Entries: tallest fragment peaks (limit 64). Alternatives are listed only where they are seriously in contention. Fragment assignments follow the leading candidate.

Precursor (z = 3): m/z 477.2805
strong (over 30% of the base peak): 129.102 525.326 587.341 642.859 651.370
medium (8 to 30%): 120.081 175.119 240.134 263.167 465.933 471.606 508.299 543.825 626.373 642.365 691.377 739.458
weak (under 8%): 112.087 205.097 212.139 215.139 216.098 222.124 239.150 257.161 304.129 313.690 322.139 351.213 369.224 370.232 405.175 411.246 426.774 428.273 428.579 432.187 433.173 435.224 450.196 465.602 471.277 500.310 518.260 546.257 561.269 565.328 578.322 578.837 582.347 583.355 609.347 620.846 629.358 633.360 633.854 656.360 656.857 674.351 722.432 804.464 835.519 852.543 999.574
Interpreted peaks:
y1 +R	175.119
y3 +PR	428.273
y4 +P	525.326
y4(2+)	263.167
y5 +T	626.373
y5(2+)	313.690
y6 +L	739.458
y6(2+)	370.232
y7 +I	852.543
y7(2+)	426.774
y8(2+) +F	500.310
y9(2+) +S	543.825
y10(2+) +S	587.341
y11(2+) +Q	651.370
b2 +KQ	257.161
b6	691.377
b7 +L	804.464
y3-NH3	411.246
y4-NH3	508.299
y5-NH3	609.347
y6-NH3	722.432
y7-NH3	835.519
y11-H2O(2+)	642.365
y11-NH3(2+)	642.859
b2-H2O	239.150
b2-NH3	240.134
b2-H2O(2+)	120.081
b5-NH3	561.269
b6-NH3	674.351
parent-H2O(3+)	471.277
parent-NH3(3+)	471.606
int. LT	215.139
int. QS	216.098
int. SSF-H2O	304.129
int. SSF	322.139
int. PPR	351.213
int. SSFI	435.224
int. QSSF	450.196
imm R-NH3	112.087
Suggested sequence: KQSSFILTPPRR
Conf.: 0.99
Could also be: none close
Mods: none | Elemental formula: C64H108N20O17 | Error: -0.3 ppm | Cleavages seen: 10 of 11 | Measured neutral mass: 1428.820 Da

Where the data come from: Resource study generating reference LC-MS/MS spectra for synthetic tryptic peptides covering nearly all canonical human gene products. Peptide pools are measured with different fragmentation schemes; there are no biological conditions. Sample conditions: run type: standard. Fragmentation used: HCD. No biological sample was used; the peptides were synthesised.